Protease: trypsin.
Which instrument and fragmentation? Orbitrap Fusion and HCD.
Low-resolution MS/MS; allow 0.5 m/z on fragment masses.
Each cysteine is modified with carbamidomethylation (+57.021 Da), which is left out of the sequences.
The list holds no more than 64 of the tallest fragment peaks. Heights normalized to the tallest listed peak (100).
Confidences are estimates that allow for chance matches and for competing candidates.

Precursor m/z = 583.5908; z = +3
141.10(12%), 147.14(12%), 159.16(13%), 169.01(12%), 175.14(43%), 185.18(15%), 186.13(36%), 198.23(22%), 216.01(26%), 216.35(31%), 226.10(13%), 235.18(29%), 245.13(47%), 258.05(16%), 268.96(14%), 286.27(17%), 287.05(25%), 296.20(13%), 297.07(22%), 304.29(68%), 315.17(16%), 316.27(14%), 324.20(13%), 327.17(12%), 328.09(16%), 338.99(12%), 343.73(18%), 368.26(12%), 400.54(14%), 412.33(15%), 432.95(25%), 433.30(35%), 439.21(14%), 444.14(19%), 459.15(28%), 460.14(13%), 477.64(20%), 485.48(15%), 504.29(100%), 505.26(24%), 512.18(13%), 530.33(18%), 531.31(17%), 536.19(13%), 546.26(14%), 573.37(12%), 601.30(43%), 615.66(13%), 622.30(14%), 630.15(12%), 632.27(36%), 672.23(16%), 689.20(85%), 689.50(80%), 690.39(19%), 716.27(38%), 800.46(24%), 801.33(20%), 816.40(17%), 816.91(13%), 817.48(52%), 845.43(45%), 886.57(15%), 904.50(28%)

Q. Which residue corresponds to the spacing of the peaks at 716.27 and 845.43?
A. Observed 129.16, residue mass 129.04, matched to glutamate (E).

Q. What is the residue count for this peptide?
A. 17 residues.

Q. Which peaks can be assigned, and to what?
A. 175.14 -> y(1); 198.23 -> b(2)-H2O; 216.35 -> b(2); 245.13 -> a(3); 304.29 -> y(2); 433.30 -> y(3); 459.15 -> b(5); 504.29 -> y(4); 505.26 -> y(4) isotope; 512.18 -> b(6)-H2O; 530.33 -> b(6); 601.30 -> b(7); 632.27 -> y(5); 689.20 -> y(6); 716.27 -> b(8); 817.48 -> y(7); 845.43 -> b(9); 904.50 -> y(8)

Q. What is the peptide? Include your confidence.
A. SKGGEAADESQGQAEER (0.99)

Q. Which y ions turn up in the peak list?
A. y1, y2, y3, y4, y5, y6, y7 and y8.

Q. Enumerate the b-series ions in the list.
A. b2, b5, b6, b7, b8 and b9.